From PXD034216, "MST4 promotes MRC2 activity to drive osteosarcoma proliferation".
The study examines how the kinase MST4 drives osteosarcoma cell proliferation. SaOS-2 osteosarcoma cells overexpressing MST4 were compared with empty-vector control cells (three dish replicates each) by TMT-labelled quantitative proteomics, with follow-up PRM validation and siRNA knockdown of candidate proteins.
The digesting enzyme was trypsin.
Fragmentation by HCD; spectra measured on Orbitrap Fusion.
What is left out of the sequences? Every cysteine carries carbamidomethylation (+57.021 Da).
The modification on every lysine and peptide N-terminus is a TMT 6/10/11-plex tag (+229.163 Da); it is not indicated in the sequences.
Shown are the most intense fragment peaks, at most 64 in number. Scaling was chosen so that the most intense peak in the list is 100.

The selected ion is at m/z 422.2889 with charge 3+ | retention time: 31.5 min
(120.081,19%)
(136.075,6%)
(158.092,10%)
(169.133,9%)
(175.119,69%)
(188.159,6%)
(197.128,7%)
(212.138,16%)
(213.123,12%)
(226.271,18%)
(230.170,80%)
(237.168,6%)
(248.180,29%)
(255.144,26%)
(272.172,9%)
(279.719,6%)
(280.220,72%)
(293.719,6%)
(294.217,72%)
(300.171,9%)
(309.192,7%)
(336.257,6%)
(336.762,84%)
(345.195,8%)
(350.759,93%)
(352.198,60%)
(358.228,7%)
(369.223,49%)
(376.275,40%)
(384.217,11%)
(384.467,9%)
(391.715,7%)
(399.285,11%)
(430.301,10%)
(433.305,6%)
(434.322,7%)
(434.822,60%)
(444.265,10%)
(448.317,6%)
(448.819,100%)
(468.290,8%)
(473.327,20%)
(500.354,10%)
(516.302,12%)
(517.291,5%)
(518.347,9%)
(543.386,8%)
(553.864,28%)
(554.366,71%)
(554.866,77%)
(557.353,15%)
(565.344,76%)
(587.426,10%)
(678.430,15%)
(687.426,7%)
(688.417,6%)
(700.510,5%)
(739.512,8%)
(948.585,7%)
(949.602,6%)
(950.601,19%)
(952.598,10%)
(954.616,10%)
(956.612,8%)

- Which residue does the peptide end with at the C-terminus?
  It is arginine (R).

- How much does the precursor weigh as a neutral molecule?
  1263.845 Da = 3 × (m/z − 1.00728).

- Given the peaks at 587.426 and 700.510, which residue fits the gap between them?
  The match is leucine or isoleucine (L/I): gap 113.084, residue mass 113.084.

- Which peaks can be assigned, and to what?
  y1 (175.119); y2 (272.172); y3 (369.223); y4 (468.290); y5 (565.344); y6 (678.430); b1 (587.426); b1²⁺ (294.217); b2 (700.510); b2²⁺ (350.759); b3²⁺ (399.285); b4²⁺ (448.819); y1-NH3 (158.092); y2-NH3 (255.144); y3-NH3 (352.198); internal PV-CO (169.133); internal PV (197.128); whole tag (230.170)

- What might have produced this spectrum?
  1) KIPVPPR, firm, 99%

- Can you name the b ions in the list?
  b1, b2, b3 and b4.

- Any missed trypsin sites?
  Missed after K1; count 1.